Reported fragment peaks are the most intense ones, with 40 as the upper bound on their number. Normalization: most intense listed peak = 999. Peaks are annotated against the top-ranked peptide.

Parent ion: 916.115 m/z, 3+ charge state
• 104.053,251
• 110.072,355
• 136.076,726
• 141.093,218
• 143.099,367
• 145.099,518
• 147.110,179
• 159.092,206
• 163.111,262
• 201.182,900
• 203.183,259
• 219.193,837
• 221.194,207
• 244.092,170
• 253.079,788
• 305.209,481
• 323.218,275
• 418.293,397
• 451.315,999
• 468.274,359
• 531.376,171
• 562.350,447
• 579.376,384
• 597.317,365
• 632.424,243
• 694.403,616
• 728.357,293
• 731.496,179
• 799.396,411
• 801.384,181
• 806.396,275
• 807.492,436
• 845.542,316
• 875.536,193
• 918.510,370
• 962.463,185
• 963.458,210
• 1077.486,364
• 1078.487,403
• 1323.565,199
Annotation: 104.05 = M immonium; 136.08 = Y immonium; 451.32 = y1; 468.27 = b1; 562.35 = y2-NH3; 579.38 = y2; 597.32 = b2; 694.40 = y3; 728.36 = b3; 799.40 = b4; 807.49 = y4; 962.46 = b5; 963.46 = b5 iso1; 1077.49 = b6; 1078.49 = b6 iso1
Peptide matches:
#1 (+304.21)-YEMAYDMNFNDQLLDQK(+304.21) 99%
Modified residues: an iTRAQ 8-plex tag on the N-terminus and an iTRAQ 8-plex tag on K17
Neutral mass: 2745.323 Da
Stretches of unproven order: M7-L13

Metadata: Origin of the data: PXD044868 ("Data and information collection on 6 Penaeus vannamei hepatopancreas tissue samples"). Source organism: Penaeus vannamei. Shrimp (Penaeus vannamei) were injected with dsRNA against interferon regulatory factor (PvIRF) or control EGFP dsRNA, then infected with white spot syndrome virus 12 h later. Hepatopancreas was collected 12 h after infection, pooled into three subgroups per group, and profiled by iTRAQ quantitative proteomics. Experimental condition: material: hepatopancreas; treatment: white spot syndrome virus infection; time: 12 h post infection. The enzyme used for digestion was trypsin. The data come from Q Exactive HF.